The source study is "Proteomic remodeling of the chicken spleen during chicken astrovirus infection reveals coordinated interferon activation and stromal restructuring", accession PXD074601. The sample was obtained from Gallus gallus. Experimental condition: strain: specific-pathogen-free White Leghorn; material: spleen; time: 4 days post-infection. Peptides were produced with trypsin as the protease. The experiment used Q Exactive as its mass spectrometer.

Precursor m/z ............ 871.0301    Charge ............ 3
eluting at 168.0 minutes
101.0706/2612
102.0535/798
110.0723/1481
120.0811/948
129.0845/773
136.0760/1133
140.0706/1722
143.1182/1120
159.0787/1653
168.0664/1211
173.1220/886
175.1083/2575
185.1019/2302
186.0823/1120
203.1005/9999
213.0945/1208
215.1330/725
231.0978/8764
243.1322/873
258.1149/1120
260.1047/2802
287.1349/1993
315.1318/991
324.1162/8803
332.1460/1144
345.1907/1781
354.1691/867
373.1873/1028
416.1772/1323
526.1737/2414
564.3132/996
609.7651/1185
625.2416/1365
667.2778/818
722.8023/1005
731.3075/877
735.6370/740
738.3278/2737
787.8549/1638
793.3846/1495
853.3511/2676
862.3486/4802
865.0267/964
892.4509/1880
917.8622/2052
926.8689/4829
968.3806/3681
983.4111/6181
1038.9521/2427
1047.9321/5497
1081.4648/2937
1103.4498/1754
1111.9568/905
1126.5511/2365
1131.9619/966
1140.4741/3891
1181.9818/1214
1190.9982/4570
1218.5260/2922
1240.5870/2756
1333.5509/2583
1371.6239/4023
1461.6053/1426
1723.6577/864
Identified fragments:
mz,ion
203.1005,a2
324.1162,y2
231.0978,b2
983.4111,y16 2+
1047.9321,y17 2+
926.8689,y15 2+
862.3486,y14 2+
1190.9982,y20 2+
1140.4741,y19 2+
968.3806,y8
1081.4648,y9
1218.5260,y10
738.3278,y6
853.3511,y7
101.0706,immonium Q
1333.5509,y11
526.1737,y4
917.8622,y15-H2O 2+
287.1349,internal-TGQ
1103.4498,y18-NH3 2+
787.8549,y13 2+
110.0723,immonium H
1461.6053,y12
625.2416,y5
416.1772,internal-ETGQ
1181.9818,y20-H2O 2+
609.7651,y10 2+
332.1460,b3
315.1318,internal-GQE
1131.9619,y19-NH3 2+
865.0267,p-H2O 3+
1111.9568,y18 2+
731.3075,y12 2+
243.1322,internal-EL
667.2778,y11 2+
102.0535,immonium E
Sequences that fit:
- TETGQELEC[Methylthio]LQDHLDDLVSDC[Methylthio]R (prob. 99%)
Modified residues: methylthio (MMTS) blocking on C9 and methylthio (MMTS) blocking on C21
Chemical formula: C103H167N29O42S4
Theoretical neutral mass: 2610.0706 Da
Cleavages seen: 18 of 21
Neutral mass: 2610.068 Da